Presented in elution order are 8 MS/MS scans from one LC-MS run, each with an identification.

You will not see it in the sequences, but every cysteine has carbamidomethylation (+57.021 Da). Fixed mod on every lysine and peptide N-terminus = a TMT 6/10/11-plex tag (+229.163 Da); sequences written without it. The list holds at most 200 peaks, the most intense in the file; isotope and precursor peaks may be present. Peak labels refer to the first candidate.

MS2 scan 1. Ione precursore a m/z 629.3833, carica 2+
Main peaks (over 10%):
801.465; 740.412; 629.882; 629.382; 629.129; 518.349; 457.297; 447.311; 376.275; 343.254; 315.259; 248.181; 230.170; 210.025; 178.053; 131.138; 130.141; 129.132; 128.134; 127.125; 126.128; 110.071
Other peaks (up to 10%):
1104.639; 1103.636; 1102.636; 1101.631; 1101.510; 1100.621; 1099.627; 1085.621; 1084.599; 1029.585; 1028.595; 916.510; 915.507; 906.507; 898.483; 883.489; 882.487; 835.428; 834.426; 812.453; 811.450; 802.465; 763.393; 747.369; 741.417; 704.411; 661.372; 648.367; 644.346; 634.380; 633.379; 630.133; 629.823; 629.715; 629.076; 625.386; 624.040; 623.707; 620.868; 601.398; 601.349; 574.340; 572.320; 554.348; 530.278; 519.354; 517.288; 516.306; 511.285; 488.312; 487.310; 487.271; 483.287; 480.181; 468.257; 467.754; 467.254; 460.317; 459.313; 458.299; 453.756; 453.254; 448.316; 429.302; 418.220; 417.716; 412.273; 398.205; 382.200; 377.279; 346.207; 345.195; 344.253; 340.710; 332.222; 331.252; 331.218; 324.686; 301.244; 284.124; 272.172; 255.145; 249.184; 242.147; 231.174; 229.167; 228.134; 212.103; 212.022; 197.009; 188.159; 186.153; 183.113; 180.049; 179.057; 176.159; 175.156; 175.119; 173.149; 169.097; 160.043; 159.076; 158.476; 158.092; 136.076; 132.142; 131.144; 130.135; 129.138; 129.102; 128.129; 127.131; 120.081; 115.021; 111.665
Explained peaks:
y1: 376.275
y2: 447.311
y3: 518.349
y4: 633.379
y5: 704.411
y6: 801.465
y7: 915.507
b1: 343.254
b2: 457.297
b3: 554.348
b4: 625.386
b5: 740.412
b6: 811.450
b7: 882.487
y7-NH3: 898.483
a1: 315.259
a2: 429.302
precursor-NH3 2+: 620.868
precursor 2+: 629.382
internal PA: 169.097
internal NP: 212.103
internal PAD: 284.124
whole tag: 230.170
tag reporter: 126.128
tag reporter: 127.125
tag reporter: 127.131
tag reporter: 128.129
tag reporter: 128.134
tag reporter: 129.132
tag reporter: 129.138
tag reporter: 130.135
tag reporter: 130.141
tag reporter: 131.138
tag reporter: 131.144
tag reporter isotope: 132.142
whole tag isotope: 231.174
y1 isotope: 377.279
y2 isotope: 448.316
b2 isotope: 458.299
y3 isotope: 519.354
precursor 2+ isotope: 629.882
y4 isotope: 634.380
b5 isotope: 741.417
y6 isotope: 802.465
b6 isotope: 812.453
b7 isotope: 883.489
y7 isotope: 916.510
Peptide: LNPADAAK - almost certain

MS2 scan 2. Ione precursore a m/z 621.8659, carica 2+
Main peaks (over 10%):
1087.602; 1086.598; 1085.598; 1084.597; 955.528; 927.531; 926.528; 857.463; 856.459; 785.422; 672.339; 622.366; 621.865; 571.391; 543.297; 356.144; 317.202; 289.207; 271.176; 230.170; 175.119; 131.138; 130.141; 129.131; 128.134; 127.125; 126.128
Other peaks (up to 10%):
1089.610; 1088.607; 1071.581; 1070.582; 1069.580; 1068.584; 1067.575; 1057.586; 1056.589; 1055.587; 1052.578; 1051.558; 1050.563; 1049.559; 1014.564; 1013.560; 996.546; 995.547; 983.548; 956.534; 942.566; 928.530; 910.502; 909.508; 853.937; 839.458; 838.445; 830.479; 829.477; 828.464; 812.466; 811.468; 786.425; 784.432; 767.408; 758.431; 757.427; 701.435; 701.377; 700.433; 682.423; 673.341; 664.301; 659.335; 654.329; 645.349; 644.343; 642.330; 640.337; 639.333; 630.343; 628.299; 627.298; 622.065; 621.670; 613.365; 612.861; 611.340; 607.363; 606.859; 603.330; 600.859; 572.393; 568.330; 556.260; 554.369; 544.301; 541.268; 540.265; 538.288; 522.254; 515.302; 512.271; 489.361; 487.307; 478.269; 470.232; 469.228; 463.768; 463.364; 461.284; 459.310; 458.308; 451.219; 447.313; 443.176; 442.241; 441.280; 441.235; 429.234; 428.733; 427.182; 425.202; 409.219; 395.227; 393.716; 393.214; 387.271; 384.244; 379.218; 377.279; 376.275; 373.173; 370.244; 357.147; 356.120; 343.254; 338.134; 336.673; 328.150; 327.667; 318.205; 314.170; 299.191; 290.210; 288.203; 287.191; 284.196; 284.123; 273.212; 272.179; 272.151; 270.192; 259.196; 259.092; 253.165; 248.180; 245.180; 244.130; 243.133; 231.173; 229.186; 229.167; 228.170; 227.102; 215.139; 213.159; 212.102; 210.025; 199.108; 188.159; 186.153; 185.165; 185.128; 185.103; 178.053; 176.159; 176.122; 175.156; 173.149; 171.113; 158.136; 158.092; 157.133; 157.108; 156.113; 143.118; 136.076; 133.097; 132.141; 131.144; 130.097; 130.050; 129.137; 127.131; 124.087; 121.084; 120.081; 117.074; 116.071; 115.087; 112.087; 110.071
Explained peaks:
y1: 175.119
y2: 288.203
y3: 387.271
y4: 458.308
y5: 571.391
y6: 700.433
y7: 829.477
y8: 926.528
y8 2+: 463.768
b1: 317.202
b3: 543.297
b4: 672.339
b5: 785.422
b6: 856.459
b7: 955.528
y1-H2O: 157.108
y1-NH3: 158.092
y2-H2O: 270.192
y2-NH3: 271.176
y3-NH3: 370.244
y4-NH3: 441.280
y5-NH3: 554.369
y6-H2O: 682.423
y7-H2O: 811.468
y8-NH3: 909.508
b4-H2O: 654.329
b5-H2O: 767.408
b6-H2O: 838.445
a1: 289.207
a3: 515.302
a4: 644.343
a5: 757.427
a6: 828.464
a7: 927.531
precursor-H2O 2+: 612.861
precursor 2+: 621.865
internal AV-CO: 143.118
internal IA-CO: 157.133
internal AV: 171.113
internal IA: 185.128
internal VL-CO: 185.165
internal PE-CO: 199.108
internal VL: 213.159
internal EI-CO: 215.139
internal PE: 227.102
internal EI: 243.133
internal EE: 259.092
internal IAV: 284.196
internal EIA: 314.170
internal PEE-H2O: 338.134
internal PEE: 356.144
internal PEEI: 469.228
internal PEEIA: 540.265
internal PEEIAV: 639.333
R-NH3 immonium: 112.087
whole tag: 230.170
tag reporter: 126.128
tag reporter: 127.125
tag reporter: 127.131
tag reporter: 128.134
tag reporter: 129.131
tag reporter: 129.137
tag reporter: 130.141
tag reporter: 131.138
tag reporter: 131.144
tag reporter isotope: 132.141
y1 isotope: 176.122
whole tag isotope: 231.173
y2-NH3 isotope: 272.179
a1 isotope: 290.210
b1 isotope: 318.205
internal PEE isotope: 357.147
y4 isotope: 459.310
internal PEEI isotope: 470.232
internal PEEIA isotope: 541.268
b3 isotope: 544.301
y5 isotope: 572.393
precursor-H2O 2+ isotope: 613.365
precursor 2+ isotope: 622.366
internal PEEIAV isotope: 640.337
a4 isotope: 645.349
b4 isotope: 673.341
y6 isotope: 701.435
a5 isotope: 758.431
b5 isotope: 786.425
y7 isotope: 830.479
b6 isotope: 857.463
a7 isotope: 928.530
b7 isotope: 956.534
Peptide: SPEEIAVLR - almost certain

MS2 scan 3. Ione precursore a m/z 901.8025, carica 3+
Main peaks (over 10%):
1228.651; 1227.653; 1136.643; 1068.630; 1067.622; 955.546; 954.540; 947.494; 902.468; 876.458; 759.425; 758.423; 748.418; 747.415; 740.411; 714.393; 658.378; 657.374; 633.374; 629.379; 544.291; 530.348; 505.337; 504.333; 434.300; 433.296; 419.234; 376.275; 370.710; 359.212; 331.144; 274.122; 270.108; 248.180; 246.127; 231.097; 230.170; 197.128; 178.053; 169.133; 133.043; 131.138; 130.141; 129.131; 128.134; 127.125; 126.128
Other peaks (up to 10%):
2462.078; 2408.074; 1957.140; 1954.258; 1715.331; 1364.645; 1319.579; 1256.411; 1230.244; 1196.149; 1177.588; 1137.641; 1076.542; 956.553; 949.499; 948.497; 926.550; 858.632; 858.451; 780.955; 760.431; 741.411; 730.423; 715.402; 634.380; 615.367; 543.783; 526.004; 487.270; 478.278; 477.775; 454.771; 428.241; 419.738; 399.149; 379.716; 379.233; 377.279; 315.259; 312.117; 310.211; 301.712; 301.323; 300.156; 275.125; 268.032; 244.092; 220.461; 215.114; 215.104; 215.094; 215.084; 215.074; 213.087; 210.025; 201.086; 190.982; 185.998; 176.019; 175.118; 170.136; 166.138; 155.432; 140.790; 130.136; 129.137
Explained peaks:
y1: 376.275
y2: 433.296
y3: 504.333
y4: 633.374
y5: 747.415
y6: 876.458
y7: 947.494
y8: 1076.542
y9: 1177.588
b1: 359.212
b2: 487.270
b3: 544.291
b4: 657.374
b5: 758.423
b7: 954.540
b8: 1067.622
b9: 1227.653
y4-H2O: 615.367
y6-H2O: 858.451
b5-H2O: 740.411
a4: 629.379
a5: 730.423
a7: 926.550
internal PV-CO: 169.133
internal PV: 197.128
internal EA: 201.086
internal ET-H2O: 213.087
internal ET: 231.097
internal EN: 244.092
internal LC-CO: 246.127
internal LC: 274.122
internal IGE: 300.156
internal PVL: 310.211
internal CIG: 331.144
C(cam) immonium: 133.043
whole tag: 230.170
tag reporter: 126.128
tag reporter: 127.125
tag reporter: 128.134
tag reporter: 129.131
tag reporter: 129.137
tag reporter: 130.136
tag reporter: 130.141
tag reporter: 131.138
internal PV-CO isotope: 170.136
internal LC isotope: 275.125
y1 isotope: 377.279
y2 isotope: 434.300
y3 isotope: 505.337
y4 isotope: 634.380
b4 isotope: 658.378
b5-H2O isotope: 741.411
y5 isotope: 748.418
b5 isotope: 759.425
b5 2nd isotope: 760.431
y7 isotope: 948.497
y7 2nd isotope: 949.499
b7 isotope: 955.546
b7 2nd isotope: 956.553
b8 isotope: 1068.630
b9 isotope: 1228.651
Peptide: EQGLTPVLCIGETEAENEAGK - almost certain

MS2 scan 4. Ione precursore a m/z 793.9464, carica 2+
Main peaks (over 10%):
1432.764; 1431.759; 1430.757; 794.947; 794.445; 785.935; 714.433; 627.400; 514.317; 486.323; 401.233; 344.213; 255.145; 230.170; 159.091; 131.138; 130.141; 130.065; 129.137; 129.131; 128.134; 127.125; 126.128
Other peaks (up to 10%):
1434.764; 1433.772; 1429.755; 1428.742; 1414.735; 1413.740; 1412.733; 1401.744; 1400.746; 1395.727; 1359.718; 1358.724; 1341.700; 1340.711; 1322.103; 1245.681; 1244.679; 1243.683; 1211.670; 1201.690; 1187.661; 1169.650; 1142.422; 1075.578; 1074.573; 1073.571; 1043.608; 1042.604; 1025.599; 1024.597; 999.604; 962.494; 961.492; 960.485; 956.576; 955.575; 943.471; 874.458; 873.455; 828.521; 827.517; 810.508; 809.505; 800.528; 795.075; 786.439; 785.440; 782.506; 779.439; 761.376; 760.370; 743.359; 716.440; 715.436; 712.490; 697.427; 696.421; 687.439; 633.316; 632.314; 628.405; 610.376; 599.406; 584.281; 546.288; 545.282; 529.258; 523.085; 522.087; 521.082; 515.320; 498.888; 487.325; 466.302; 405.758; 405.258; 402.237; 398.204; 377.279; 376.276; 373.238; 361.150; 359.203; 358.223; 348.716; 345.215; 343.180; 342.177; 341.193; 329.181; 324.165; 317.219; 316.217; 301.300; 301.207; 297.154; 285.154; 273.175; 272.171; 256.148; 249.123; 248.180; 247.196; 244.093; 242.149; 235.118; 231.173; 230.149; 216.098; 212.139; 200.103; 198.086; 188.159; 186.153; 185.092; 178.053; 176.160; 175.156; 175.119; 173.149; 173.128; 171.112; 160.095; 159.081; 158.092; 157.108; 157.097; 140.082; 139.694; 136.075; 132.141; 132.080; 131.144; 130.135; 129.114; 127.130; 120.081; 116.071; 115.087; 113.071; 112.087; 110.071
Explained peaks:
y1: 175.119
y2: 272.171
y3: 359.203
y4: 545.282
y5: 632.314
y6: 760.370
y7: 873.455
y8: 960.485
y9: 1073.571
y11: 1243.683
b1: 344.213
b2: 401.233
b3: 514.317
b4: 627.400
b5: 714.433
b6: 827.517
b7: 955.575
b8: 1042.604
y1-H2O: 157.108
y1-NH3: 158.092
y2-NH3: 255.145
y3-H2O: 341.193
y3-NH3: 342.177
b4-NH3: 610.376
b5-H2O: 696.421
b6-H2O: 809.505
b8-H2O: 1024.597
b9-NH3: 1211.670
a1: 316.217
a2: 373.238
a3: 486.323
a4: 599.406
internal SP-CO: 157.097
internal GL: 171.112
internal SP: 185.092
internal QS-H2O: 198.086
internal QS: 216.098
internal IQ: 242.149
internal SIQ: 329.181
internal SWS: 361.150
R-NH3 immonium: 112.087
R immonium: 129.114
W immonium: 159.091
whole tag: 230.170
tag reporter: 126.128
tag reporter: 127.125
tag reporter: 127.130
tag reporter: 128.134
tag reporter: 129.131
tag reporter: 129.137
tag reporter: 130.135
tag reporter: 130.141
tag reporter: 131.138
tag reporter: 131.144
tag reporter isotope: 132.141
W immonium isotope: 160.095
whole tag isotope: 231.173
y2-NH3 isotope: 256.148
y2 isotope: 273.175
a1 isotope: 317.219
y3-NH3 isotope: 343.180
b1 isotope: 345.215
b2 isotope: 402.237
a3 isotope: 487.325
b3 isotope: 515.320
b4 isotope: 628.405
b5-H2O isotope: 697.427
b5 isotope: 715.436
b5 2nd isotope: 716.440
y7 isotope: 874.458
Peptide: NGLLSIQSWSPR - almost certain

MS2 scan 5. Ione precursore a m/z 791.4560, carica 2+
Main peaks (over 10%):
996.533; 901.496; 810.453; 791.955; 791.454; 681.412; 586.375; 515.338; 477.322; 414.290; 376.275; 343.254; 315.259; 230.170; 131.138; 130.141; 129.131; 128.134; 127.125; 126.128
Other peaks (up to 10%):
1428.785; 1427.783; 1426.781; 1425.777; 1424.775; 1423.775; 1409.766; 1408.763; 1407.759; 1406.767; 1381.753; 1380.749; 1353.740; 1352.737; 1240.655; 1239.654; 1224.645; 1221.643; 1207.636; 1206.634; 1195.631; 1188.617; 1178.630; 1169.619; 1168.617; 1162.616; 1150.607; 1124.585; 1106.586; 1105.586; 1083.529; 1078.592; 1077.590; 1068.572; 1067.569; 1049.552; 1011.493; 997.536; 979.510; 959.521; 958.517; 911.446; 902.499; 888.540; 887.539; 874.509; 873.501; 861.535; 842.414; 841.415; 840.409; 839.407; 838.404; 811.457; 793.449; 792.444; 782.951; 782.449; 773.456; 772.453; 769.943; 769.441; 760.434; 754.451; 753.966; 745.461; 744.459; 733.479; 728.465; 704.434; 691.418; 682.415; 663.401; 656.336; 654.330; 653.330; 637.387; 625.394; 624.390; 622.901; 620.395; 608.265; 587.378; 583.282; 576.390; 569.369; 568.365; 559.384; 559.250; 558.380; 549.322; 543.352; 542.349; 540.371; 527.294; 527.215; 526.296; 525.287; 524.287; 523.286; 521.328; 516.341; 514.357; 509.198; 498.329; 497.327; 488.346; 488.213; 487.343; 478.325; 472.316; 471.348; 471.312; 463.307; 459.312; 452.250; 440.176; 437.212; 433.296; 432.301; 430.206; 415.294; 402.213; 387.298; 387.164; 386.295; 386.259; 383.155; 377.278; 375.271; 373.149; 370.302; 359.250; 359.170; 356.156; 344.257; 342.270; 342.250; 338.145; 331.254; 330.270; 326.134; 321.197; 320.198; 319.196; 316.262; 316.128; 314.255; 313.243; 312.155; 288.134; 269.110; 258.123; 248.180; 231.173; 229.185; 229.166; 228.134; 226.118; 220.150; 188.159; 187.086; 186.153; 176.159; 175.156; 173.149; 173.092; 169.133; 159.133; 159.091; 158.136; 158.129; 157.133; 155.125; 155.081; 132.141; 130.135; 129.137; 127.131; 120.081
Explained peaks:
y1: 376.275
y2: 477.322
y3: 624.390
y4: 681.412
y5: 810.453
y6: 996.533
y7: 1067.569
y8: 1168.617
y9: 1239.654
b1: 343.254
b2: 414.290
b3: 515.338
b4: 586.375
b5: 772.453
b6: 901.496
b7: 958.517
b8: 1105.586
b9: 1206.634
y1-NH3: 359.250
y2-H2O: 459.312
y4-H2O: 663.401
y6-NH3: 979.510
y7-H2O: 1049.552
y8-H2O: 1150.607
y9-H2O: 1221.643
b3-H2O: 497.327
b4-H2O: 568.365
b9-H2O: 1188.617
a1: 315.259
a2: 386.295
a3: 487.343
a4: 558.380
a5: 744.459
a6: 873.501
a8: 1077.590
precursor-H2O 2+: 782.449
precursor 2+: 791.454
internal AT-H2O: 155.081
internal AT: 173.092
internal AW: 258.123
internal WE-CO: 288.134
internal WE: 316.128
internal TAW: 359.170
internal WEG: 373.149
internal AWE: 387.164
internal ATAW: 430.206
internal TAWE: 488.213
F immonium: 120.081
W immonium: 159.091
whole tag: 230.170
tag reporter: 126.128
tag reporter: 127.125
tag reporter: 127.131
tag reporter: 128.134
tag reporter: 129.131
tag reporter: 129.137
tag reporter: 130.135
tag reporter: 130.141
tag reporter: 131.138
tag reporter isotope: 132.141
whole tag isotope: 231.173
a1 isotope: 316.262
b1 isotope: 344.257
y1 isotope: 377.278
a2 isotope: 387.298
b2 isotope: 415.294
y2 isotope: 478.325
a3 isotope: 488.346
b3-H2O isotope: 498.329
b3 isotope: 516.341
a4 isotope: 559.384
b4-H2O isotope: 569.369
b4 isotope: 587.378
y3 isotope: 625.394
y4 isotope: 682.415
a5 isotope: 745.461
b5 isotope: 773.456
precursor-H2O 2+ isotope: 782.951
precursor 2+ isotope: 791.955
y5 isotope: 811.457
a6 isotope: 874.509
b6 isotope: 902.499
b7 isotope: 959.521
y6 isotope: 997.536
y7 isotope: 1068.572
a8 isotope: 1078.592
b8 isotope: 1106.586
y8 isotope: 1169.619
b9 isotope: 1207.636
y9 isotope: 1240.655
Peptide: LATAWEGFTK - almost certain

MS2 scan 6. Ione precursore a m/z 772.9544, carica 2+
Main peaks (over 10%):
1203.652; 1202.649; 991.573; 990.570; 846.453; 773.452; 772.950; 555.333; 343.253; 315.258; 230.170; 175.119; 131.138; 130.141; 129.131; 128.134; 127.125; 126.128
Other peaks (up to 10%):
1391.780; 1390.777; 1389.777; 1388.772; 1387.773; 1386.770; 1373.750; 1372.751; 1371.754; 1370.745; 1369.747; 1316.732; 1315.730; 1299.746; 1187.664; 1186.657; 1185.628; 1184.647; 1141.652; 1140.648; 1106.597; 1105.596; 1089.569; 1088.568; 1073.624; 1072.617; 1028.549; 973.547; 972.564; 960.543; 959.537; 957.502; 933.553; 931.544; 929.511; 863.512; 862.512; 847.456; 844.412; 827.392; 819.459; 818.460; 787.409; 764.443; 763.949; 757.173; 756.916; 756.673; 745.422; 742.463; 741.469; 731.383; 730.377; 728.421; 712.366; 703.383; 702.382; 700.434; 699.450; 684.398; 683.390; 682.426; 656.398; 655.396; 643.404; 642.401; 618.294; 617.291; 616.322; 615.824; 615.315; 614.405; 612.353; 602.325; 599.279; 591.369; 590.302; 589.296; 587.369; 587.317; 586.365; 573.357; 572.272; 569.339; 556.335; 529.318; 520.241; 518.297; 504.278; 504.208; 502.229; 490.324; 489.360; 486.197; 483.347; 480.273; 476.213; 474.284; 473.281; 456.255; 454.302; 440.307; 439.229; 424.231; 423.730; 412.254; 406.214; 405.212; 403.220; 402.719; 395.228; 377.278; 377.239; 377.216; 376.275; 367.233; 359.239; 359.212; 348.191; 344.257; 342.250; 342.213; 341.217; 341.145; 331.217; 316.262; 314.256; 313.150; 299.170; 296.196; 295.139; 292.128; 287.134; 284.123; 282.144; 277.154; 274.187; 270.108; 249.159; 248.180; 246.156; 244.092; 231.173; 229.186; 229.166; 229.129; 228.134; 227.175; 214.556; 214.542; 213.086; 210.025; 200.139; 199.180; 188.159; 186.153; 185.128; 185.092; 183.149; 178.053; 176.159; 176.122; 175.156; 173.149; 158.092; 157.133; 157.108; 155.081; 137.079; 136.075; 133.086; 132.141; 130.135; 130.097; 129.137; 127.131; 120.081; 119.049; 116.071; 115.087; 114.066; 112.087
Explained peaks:
y1: 175.119
y2: 246.156
y3: 359.239
y4: 473.281
y5: 586.365
y6: 699.450
y7: 862.512
y8: 933.553
y9: 990.570
y10: 1105.596
y11: 1202.649
b1: 343.253
b2: 440.307
b3: 555.333
b4: 612.353
b5: 683.390
b6: 846.453
b7: 959.537
b8: 1072.617
b9: 1186.657
b10: 1299.746
y1-H2O: 157.108
y1-NH3: 158.092
y2-NH3: 229.129
y3-NH3: 342.213
y4-NH3: 456.255
y5-NH3: 569.339
y6-NH3: 682.426
y9-NH3: 973.547
y10-NH3: 1088.568
y11-H2O: 1184.647
y11-NH3: 1185.628
a1: 315.258
a5: 655.396
a6: 818.460
a7: 931.544
precursor-H2O 2+: 763.949
precursor-NH3 2+: 764.443
precursor 2+: 772.950
internal LA-CO: 157.133
internal PD-CO: 185.092
internal LA: 185.128
internal LL-CO: 199.180
internal LN-CO: 200.139
internal PD: 213.086
internal LL: 227.175
internal LN: 228.134
internal DGA: 244.092
internal YL-CO: 249.159
internal PDG: 270.108
internal YL: 277.154
internal GAY: 292.128
internal NLA: 299.170
internal PDGA: 341.145
internal LLN: 341.217
internal AYL: 348.191
internal GAYL: 405.212
internal LNLA: 412.254
internal LLNL: 454.302
internal PDGAY: 504.208
internal YLLN: 504.278
internal PDGAYL: 617.291
R-NH3 immonium: 112.087
Y immonium: 136.075
whole tag: 230.170
tag reporter: 126.128
tag reporter: 127.125
tag reporter: 127.131
tag reporter: 128.134
tag reporter: 129.131
tag reporter: 129.137
tag reporter: 130.135
tag reporter: 130.141
tag reporter: 131.138
tag reporter isotope: 132.141
Y immonium isotope: 137.079
y1 isotope: 176.122
whole tag isotope: 231.173
a1 isotope: 316.262
b1 isotope: 344.257
internal GAYL isotope: 406.214
y4 isotope: 474.284
b3 isotope: 556.335
y5 isotope: 587.369
internal PDGAYL isotope: 618.294
a5 isotope: 656.398
b5 isotope: 684.398
precursor 2+ isotope: 773.452
a6 isotope: 819.459
b6 isotope: 847.456
y7 isotope: 863.512
b7 isotope: 960.543
y9 isotope: 991.573
b8 isotope: 1073.624
y10-NH3 isotope: 1089.569
y10 isotope: 1106.597
b9 isotope: 1187.664
y11 isotope: 1203.652
Peptide: LPDGAYLLNLAR - almost certain

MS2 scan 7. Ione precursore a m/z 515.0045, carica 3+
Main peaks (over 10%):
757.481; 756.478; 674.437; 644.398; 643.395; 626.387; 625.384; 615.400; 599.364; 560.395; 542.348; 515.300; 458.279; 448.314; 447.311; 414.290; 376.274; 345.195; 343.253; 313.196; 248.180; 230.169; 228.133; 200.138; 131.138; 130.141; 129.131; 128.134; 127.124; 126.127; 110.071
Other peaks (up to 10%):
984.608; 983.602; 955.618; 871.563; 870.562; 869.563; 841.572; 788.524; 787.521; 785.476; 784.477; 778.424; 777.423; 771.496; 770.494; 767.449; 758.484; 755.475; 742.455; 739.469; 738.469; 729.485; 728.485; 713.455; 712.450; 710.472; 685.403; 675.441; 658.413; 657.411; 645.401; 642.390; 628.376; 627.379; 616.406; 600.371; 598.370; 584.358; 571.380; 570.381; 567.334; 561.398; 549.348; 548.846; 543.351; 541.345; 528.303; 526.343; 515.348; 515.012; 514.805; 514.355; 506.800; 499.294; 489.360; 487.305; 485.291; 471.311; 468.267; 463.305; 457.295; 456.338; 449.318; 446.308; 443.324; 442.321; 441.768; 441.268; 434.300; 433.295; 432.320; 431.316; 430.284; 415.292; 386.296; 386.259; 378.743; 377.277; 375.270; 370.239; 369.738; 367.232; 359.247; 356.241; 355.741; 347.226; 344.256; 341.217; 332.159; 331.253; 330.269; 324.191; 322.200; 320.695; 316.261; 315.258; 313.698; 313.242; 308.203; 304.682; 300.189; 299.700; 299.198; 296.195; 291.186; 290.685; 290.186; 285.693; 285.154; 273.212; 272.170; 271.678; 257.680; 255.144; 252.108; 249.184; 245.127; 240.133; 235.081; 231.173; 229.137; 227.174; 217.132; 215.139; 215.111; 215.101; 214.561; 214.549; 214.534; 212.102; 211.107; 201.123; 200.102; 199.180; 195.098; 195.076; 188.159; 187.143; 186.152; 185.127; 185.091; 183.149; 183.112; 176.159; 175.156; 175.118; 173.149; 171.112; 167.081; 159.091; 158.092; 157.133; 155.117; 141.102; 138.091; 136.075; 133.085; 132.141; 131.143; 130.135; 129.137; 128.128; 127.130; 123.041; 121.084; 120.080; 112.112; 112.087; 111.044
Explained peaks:
y1: 376.274
y2: 447.311
y3: 560.395
y4: 674.437
y5: 787.521
b1: 343.253
b2: 414.290
b3: 542.348
b4: 643.395
b5: 756.478
b6: 869.563
b7: 983.602
y1-NH3: 359.247
y2-NH3: 430.284
y4-NH3: 657.411
y5-NH3: 770.494
b4-H2O: 625.384
b5-H2O: 738.469
a1: 315.258
a2: 386.296
a4: 615.400
a5: 728.485
a6: 841.572
internal LA-CO: 157.133
internal LA: 185.127
internal TL-CO: 187.143
internal LL-CO: 199.180
internal AQ: 200.102
internal LN-CO: 200.138
internal TL: 215.139
internal LL: 227.174
internal LN: 228.133
internal LLN: 341.217
whole tag: 230.169
tag reporter: 126.127
tag reporter: 127.124
tag reporter: 127.130
tag reporter: 128.128
tag reporter: 128.134
tag reporter: 129.131
tag reporter: 129.137
tag reporter: 130.135
tag reporter: 130.141
tag reporter: 131.138
tag reporter: 131.143
tag reporter isotope: 132.141
internal LN isotope: 229.137
whole tag isotope: 231.173
a1 isotope: 316.261
b1 isotope: 344.256
y1 isotope: 377.277
b2 isotope: 415.292
y2 isotope: 448.314
y2 2nd isotope: 449.318
b3 isotope: 543.351
y3 isotope: 561.398
a4 isotope: 616.406
b4-H2O isotope: 626.387
b4 isotope: 644.398
b4 2nd isotope: 645.401
y4-NH3 isotope: 658.413
y4 isotope: 675.441
a5 isotope: 729.485
b5-H2O isotope: 739.469
b5 isotope: 757.481
b5 2nd isotope: 758.484
y5-NH3 isotope: 771.496
y5 isotope: 788.524
b6 isotope: 870.562
b6 2nd isotope: 871.563
b7 isotope: 984.608
Peptide: IAQTLLNLAK - almost certain

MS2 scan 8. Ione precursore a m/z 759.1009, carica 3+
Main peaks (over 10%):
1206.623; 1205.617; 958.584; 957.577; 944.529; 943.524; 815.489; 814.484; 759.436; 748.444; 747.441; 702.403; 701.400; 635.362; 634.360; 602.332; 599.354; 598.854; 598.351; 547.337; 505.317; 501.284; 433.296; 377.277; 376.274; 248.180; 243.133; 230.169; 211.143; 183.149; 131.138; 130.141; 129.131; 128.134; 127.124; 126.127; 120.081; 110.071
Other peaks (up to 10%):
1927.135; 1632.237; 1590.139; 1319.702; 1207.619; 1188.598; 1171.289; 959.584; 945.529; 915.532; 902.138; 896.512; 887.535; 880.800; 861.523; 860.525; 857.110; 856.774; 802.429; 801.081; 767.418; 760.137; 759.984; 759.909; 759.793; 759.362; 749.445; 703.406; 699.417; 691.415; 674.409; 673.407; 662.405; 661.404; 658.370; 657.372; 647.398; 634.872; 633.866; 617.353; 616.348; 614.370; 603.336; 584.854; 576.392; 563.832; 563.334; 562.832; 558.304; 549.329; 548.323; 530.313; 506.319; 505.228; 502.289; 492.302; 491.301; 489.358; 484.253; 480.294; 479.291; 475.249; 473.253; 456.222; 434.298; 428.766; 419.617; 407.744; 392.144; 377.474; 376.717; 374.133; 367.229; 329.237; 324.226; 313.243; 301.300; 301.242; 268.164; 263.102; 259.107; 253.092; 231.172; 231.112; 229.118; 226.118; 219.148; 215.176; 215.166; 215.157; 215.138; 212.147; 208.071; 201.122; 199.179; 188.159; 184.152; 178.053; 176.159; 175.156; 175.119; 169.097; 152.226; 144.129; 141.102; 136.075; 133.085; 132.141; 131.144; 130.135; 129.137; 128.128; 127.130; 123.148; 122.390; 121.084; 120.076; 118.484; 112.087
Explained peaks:
y1: 376.274
y2: 505.317
y3: 634.360
y4: 747.441
y5: 860.525
y6: 957.577
y6 2+: 479.291
b1: 329.237
b3: 501.284
b4: 602.332
b5: 701.400
b6: 814.484
b7: 943.524
b9: 1205.617
y3-H2O: 616.348
y9-NH3 2+: 658.370
a1: 301.242
a5: 673.407
a7: 915.532
internal LP-CO: 183.149
internal TV: 201.122
internal LP: 211.143
internal IE-CO: 215.138
internal DL: 229.118
internal IE: 243.133
internal FD: 263.102
internal LPL: 324.226
internal EFD-H2O: 374.133
internal EFD: 392.144
internal IEFD: 505.228
F immonium: 120.081
whole tag: 230.169
tag reporter: 126.127
tag reporter: 127.124
tag reporter: 127.130
tag reporter: 128.128
tag reporter: 128.134
tag reporter: 129.131
tag reporter: 129.137
tag reporter: 130.135
tag reporter: 130.141
tag reporter: 131.138
tag reporter: 131.144
F immonium isotope: 121.084
tag reporter isotope: 132.141
internal LP-CO isotope: 184.152
internal LP isotope: 212.147
whole tag isotope: 231.172
y1 isotope: 377.277
b3 isotope: 502.289
y2 isotope: 506.319
b4 isotope: 603.336
y3-H2O isotope: 617.353
y3 isotope: 635.362
a5 isotope: 674.409
b5 isotope: 702.403
b5 2nd isotope: 703.406
y4 isotope: 748.444
y4 2nd isotope: 749.445
b6 isotope: 815.489
y5 isotope: 861.523
b7 isotope: 944.529
b7 2nd isotope: 945.529
y6 isotope: 958.584
y6 2nd isotope: 959.584
b9 isotope: 1206.623
b9 2nd isotope: 1207.619
Peptide: VGDTVIEFDLPLLEEK - almost certain

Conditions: The protease here was trypsin.